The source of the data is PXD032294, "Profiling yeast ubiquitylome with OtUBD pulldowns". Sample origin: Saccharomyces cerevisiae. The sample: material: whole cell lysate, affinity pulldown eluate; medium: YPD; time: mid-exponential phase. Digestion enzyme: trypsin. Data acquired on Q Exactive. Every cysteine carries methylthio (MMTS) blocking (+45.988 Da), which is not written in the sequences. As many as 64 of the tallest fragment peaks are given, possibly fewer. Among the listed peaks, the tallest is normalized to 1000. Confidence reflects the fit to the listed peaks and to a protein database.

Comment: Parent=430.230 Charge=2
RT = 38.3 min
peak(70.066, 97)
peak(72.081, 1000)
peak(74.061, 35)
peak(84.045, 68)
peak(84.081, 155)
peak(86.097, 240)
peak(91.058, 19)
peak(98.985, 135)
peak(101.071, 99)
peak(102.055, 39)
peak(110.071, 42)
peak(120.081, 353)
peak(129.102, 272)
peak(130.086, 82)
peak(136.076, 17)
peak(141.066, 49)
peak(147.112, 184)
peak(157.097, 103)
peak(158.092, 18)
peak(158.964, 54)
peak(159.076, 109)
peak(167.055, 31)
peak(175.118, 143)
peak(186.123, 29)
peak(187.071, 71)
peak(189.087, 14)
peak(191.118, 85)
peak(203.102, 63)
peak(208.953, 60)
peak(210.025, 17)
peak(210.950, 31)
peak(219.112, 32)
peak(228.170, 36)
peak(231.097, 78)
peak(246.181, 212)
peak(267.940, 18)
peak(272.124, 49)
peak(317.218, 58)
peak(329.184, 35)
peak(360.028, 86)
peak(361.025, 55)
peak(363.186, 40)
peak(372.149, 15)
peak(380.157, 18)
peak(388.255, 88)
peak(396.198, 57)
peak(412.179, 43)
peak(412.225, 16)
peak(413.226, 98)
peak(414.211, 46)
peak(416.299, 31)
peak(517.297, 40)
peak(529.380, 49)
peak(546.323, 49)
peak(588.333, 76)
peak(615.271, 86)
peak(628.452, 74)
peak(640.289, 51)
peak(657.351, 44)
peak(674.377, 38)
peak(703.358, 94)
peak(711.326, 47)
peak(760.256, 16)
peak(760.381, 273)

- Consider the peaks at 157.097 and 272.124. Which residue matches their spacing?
  A residue mass of 115.027, that of aspartate (D), matches the observed gap of 115.027.

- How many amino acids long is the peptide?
  9 residues long.

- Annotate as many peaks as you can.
  72.08 = Imm-V | 84.05 = Imm-E-H2O | 84.08 = Imm-K-NH3 | 86.10 = Imm-L/I | 102.06 = Imm-E | 129.10 = a_2 | 130.09 = y_1-NH3 | 147.11 = y_1 | 157.10 = b_2 | 159.08 = int DA-CO | 187.07 = int DA | 272.12 = b_3 | 317.22 = y_3 | 388.26 = y_4 | 517.30 = y_5 | 588.33 = y_6 | 703.36 = y_7 | 760.38 = y_8

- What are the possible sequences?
  VGDAEAGLK (secure)

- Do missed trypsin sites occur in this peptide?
  None present.

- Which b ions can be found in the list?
  b2 and b3.

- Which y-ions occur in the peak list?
  y1, y3, y4, y5, y6, y7 and y8.

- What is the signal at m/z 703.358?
  The identity of the m/z 703.358 peak is y_7: the last 7 residues (DAEAGLK), charge 1+.